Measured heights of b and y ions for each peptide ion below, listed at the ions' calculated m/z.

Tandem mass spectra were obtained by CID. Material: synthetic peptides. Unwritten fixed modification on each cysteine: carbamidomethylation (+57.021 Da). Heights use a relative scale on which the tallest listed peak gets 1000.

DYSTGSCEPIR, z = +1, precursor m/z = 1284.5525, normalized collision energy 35
- m=385.256 i=30 = y(3)
- m=818.383 i=30 = y(7)
- m=919.430 i=10 = y(8)
- m=1006.462 i=20 = y(9)
- m=1169.526 i=1000 = y(10)

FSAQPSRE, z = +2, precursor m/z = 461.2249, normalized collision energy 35
- m=235.108 i=180 = b(2)
- m=304.162 i=10 = y(2)
- m=306.145 i=30 = b(3)
- m=308.656 i=10 = y(5)^2
- m=344.175 i=60 = y(6)^2
- m=387.698 i=50 = b(7)^2
- m=391.194 i=20 = y(3)
- m=434.203 i=460 = b(4)
- m=488.246 i=1000 = y(4)
- m=616.305 i=140 = y(5)
- m=687.342 i=240 = y(6)
- m=774.389 i=70 = b(7)

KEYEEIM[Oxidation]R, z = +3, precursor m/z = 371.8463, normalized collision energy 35
- m=129.576 i=69 = b(2)^2
- m=161.581 i=14 = y(2)^2
- m=175.119 i=250 = y(1)
- m=218.123 i=208 = y(3)^2
- m=258.145 i=56 = b(2)
- m=275.629 i=153 = b(4)^2
- m=282.644 i=69 = y(4)^2
- m=322.154 i=1000 = y(2)
- m=340.150 i=319 = b(5)^2
- m=347.165 i=28 = y(5)^2
- m=396.692 i=194 = b(6)^2
- m=421.208 i=153 = b(3)
- m=428.697 i=42 = y(6)^2
- m=435.238 i=528 = y(3)
- m=470.210 i=139 = b(7)^2
- m=493.218 i=14 = y(7)^2
- m=550.251 i=236 = b(4)
- m=564.281 i=125 = y(4)
- m=679.293 i=375 = b(5)

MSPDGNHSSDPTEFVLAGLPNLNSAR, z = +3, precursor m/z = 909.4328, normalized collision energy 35
- m=386.209 i=10 = y(7)^2
- m=447.231 i=10 = y(4)
- m=560.315 i=10 = y(5)
- m=563.217 i=10 = b(11)^2
- m=612.857 i=10 = y(12)^2
- m=674.358 i=20 = y(6)
- m=678.262 i=10 = b(13)^2
- m=686.391 i=20 = y(13)^2
- m=751.796 i=20 = b(14)^2
- m=771.411 i=970 = y(7)
- m=801.330 i=140 = b(15)^2
- m=826.315 i=30 = b(8)
- m=849.962 i=50 = y(16)^2
- m=857.872 i=210 = b(16)^2
- m=884.495 i=230 = y(8)
- m=893.391 i=470 = b(17)^2
- m=913.347 i=40 = b(9)
- m=921.902 i=190 = b(18)^2
- m=941.516 i=480 = y(9)
- m=978.444 i=1000 = b(19)^2
- m=1012.553 i=130 = y(10)
- m=1028.374 i=30 = b(10)
- m=1125.427 i=100 = b(11)
- m=1140.534 i=50 = b(22)^2
- m=1148.569 i=10 = y(22)^2
- m=1197.555 i=40 = b(23)^2
- m=1224.706 i=30 = y(12)
- m=1226.474 i=10 = b(12)
- m=1276.590 i=40 = b(25)^2
- m=1298.125 i=10 = y(25)^2
- m=1355.517 i=10 = b(13)
- m=1371.774 i=10 = y(13)

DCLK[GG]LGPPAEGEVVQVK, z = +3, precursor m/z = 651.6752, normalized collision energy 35
- m=276.065 i=60 = b(2)
- m=374.240 i=30 = y(3)
- m=389.149 i=50 = b(3)
- m=401.200 i=10 = b(6)^2
- m=449.726 i=20 = b(7)^2
- m=473.308 i=70 = y(4)
- m=479.764 i=20 = y(9)^2
- m=498.253 i=10 = b(8)^2
- m=528.290 i=50 = y(10)^2
- m=533.771 i=30 = b(9)^2
- m=572.377 i=60 = y(5)
- m=576.817 i=1000 = y(11)^2
- m=598.292 i=70 = b(10)^2
- m=605.327 i=490 = y(12)^2
- m=626.803 i=30 = b(11)^2
- m=631.287 i=170 = b(4)
- m=661.869 i=110 = y(13)^2
- m=691.324 i=30 = b(12)^2
- m=701.419 i=30 = y(6)
- m=740.859 i=30 = b(13)^2
- m=744.371 i=270 = b(5)
- m=758.441 i=140 = y(7)
- m=782.938 i=250 = y(14)^2
- m=790.393 i=40 = b(14)^2
- m=801.392 i=210 = b(6)
- m=839.480 i=480 = y(15)^2
- m=854.422 i=40 = b(15)^2
- m=887.483 i=60 = y(8)
- m=898.445 i=10 = b(7)
- m=903.956 i=20 = b(16)^2
- m=919.496 i=20 = y(16)^2
- m=958.520 i=20 = y(9)
- m=1055.573 i=70 = y(10)
- m=1066.535 i=10 = b(9)

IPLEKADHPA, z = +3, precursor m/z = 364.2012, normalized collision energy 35
- m=187.108 i=70 = y(2)
- m=211.144 i=30 = b(2)
- m=319.666 i=30 = y(6)^2
- m=326.705 i=350 = b(6)^2
- m=440.730 i=140 = y(8)^2
- m=453.271 i=120 = b(4)
- m=489.256 i=1000 = y(9)^2
- m=501.274 i=20 = b(9)^2
- m=510.231 i=40 = y(5)

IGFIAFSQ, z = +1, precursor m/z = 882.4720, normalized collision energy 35
- m=318.181 i=90 = b(3)
- m=381.177 i=70 = y(3)
- m=431.265 i=40 = b(4)
- m=452.214 i=190 = y(4)
- m=502.302 i=270 = b(5)
- m=565.298 i=110 = y(5)
- m=649.371 i=1000 = b(6)
- m=712.366 i=110 = y(6)
- m=736.403 i=380 = b(7)
- m=769.388 i=70 = y(7)

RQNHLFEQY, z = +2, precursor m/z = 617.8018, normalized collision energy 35
- m=285.167 i=10 = b(2)
- m=310.140 i=70 = y(2)
- m=325.180 i=40 = b(5)^2
- m=399.210 i=100 = b(3)
- m=439.182 i=20 = y(3)
- m=463.236 i=150 = b(7)^2
- m=527.265 i=1000 = b(8)^2
- m=536.269 i=160 = b(4)
- m=586.251 i=90 = y(4)
- m=649.353 i=310 = b(5)
- m=699.335 i=30 = y(5)
- m=796.421 i=240 = b(6)
- m=836.394 i=20 = y(6)
- m=925.464 i=200 = b(7)
- m=950.437 i=10 = y(7)

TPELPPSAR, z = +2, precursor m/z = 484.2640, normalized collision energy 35
- m=199.108 i=70 = b(2)
- m=215.624 i=10 = y(4)^2
- m=264.150 i=130 = y(5)^2
- m=328.150 i=120 = b(3)
- m=430.241 i=60 = y(4)
- m=433.740 i=180 = y(8)^2
- m=441.234 i=380 = b(4)
- m=527.294 i=1000 = y(5)
- m=640.378 i=110 = y(6)
- m=769.420 i=110 = y(7)

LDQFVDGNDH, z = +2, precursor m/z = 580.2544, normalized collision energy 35
- m=229.118 i=70 = b(2)
- m=271.104 i=20 = y(2)
- m=328.635 i=40 = y(6)^2
- m=357.177 i=220 = b(3)
- m=385.147 i=40 = y(3)
- m=442.168 i=340 = y(4)
- m=466.199 i=520 = y(8)^2
- m=504.245 i=300 = b(4)
- m=523.712 i=50 = y(9)^2
- m=557.195 i=1000 = y(5)
- m=603.314 i=330 = b(5)
- m=656.263 i=680 = y(6)
- m=718.341 i=200 = b(6)
- m=775.362 i=20 = b(7)
- m=803.332 i=540 = y(7)
- m=889.405 i=10 = b(8)
- m=931.390 i=110 = y(8)
- m=1004.432 i=20 = b(9)
- m=1046.417 i=60 = y(9)

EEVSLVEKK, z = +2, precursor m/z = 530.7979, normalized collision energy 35
- m=259.092 i=333 = b(2)
- m=275.208 i=1000 = y(2)
- m=401.755 i=500 = y(7)^2
- m=404.250 i=333 = y(3)
- m=466.277 i=333 = y(8)^2
- m=503.319 i=667 = y(4)
- m=616.403 i=167 = y(5)
- m=703.435 i=833 = y(6)
- m=786.388 i=167 = b(7)
- m=802.503 i=667 = y(7)

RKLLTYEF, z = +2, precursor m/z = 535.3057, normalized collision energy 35
- m=166.086 i=333 = y(1)
- m=295.129 i=222 = y(2)
- m=388.245 i=296 = b(6)^2
- m=452.766 i=1000 = b(7)^2
- m=457.255 i=704 = y(7)^2
- m=458.192 i=111 = y(3)
- m=511.371 i=37 = b(4)
- m=612.419 i=37 = b(5)
- m=775.482 i=185 = b(6)
- m=904.525 i=593 = b(7)

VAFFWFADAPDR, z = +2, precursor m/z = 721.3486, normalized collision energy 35
- m=290.146 i=20 = y(2)
- m=318.181 i=110 = b(3)
- m=387.199 i=600 = y(3)
- m=396.188 i=10 = y(7)^2
- m=458.236 i=470 = y(4)
- m=465.250 i=140 = b(4)
- m=489.227 i=40 = y(8)^2
- m=562.762 i=60 = y(9)^2
- m=573.263 i=430 = y(5)
- m=636.296 i=280 = y(10)^2
- m=644.300 i=650 = y(6)
- m=651.329 i=440 = b(5)
- m=671.814 i=240 = y(11)^2
- m=791.368 i=1000 = y(7)
- m=798.397 i=350 = b(6)
- m=869.434 i=290 = b(7)
- m=977.448 i=820 = y(8)
- m=984.461 i=310 = b(8)
- m=1055.499 i=480 = b(9)
- m=1124.516 i=310 = y(9)
- m=1267.578 i=20 = b(11)
- m=1271.584 i=140 = y(10)
- m=1342.621 i=10 = y(11)

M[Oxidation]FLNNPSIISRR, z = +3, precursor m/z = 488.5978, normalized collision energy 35
- m=295.111 i=111 = b(2)
- m=408.195 i=130 = b(3)
- m=414.756 i=74 = y(7)^2
- m=471.778 i=111 = y(8)^2
- m=528.799 i=481 = y(9)^2
- m=585.341 i=1000 = y(10)^2
- m=658.875 i=130 = y(11)^2